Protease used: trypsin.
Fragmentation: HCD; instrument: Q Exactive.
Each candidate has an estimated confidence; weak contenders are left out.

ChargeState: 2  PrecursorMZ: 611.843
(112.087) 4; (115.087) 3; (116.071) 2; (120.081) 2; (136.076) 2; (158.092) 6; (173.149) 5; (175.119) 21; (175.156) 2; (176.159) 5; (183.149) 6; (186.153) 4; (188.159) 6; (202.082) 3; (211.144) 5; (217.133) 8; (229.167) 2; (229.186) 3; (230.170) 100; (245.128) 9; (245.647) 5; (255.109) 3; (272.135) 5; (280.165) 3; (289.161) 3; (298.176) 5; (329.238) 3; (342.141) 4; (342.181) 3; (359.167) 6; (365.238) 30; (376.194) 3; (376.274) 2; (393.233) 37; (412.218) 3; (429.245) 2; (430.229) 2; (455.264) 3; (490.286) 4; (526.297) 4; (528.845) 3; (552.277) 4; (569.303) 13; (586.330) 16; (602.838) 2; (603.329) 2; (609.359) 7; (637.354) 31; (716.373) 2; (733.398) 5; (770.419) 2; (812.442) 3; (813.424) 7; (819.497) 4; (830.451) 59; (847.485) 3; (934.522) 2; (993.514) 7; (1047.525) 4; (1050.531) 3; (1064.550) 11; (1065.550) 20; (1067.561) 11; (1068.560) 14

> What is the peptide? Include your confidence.
(tmt)-YPFPLSNR
Est. probability: 99%
Could also be: none

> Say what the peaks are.
112.09 imm R-NH3 | 120.08 imm F | 136.08 imm Y | 158.09 y1-NH3 | 175.12 y1 | 183.15 int(PL-CO) | 202.08 int(SN) | 211.14 int(PL) | 217.13 int(PF-CO) | 230.17 intact tag | 245.13 int(PF) | 272.14 y2-NH3 | 280.17 int(PLS-H2O) | 289.16 y2 | 298.18 int(PLS) | 342.18 int(PFP) | 359.17 y3-NH3 | 365.24 a1 | 376.19 y3 | 393.23 b1 | 412.22 int(PLSN) | 455.26 int(PFPL) | 490.29 b2 | 569.30 y5-NH3 | 586.33 y5 | 602.84 precursor-H2O^2+ | 603.33 precursor-NH3^2+ | 609.36 a3 | 637.35 b3 | 716.37 y6-NH3 | 733.40 y6 | 812.44 y7-H2O | 813.42 y7-NH3 | 819.50 a5 | 830.45 y7 | 847.49 b5 | 934.52 b6

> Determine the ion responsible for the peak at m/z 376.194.
mz=376.194; ion=y3; description=the last 3 residues (SNR), charge 1+

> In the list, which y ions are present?
y1, y2, y3, y5, y6 and y7.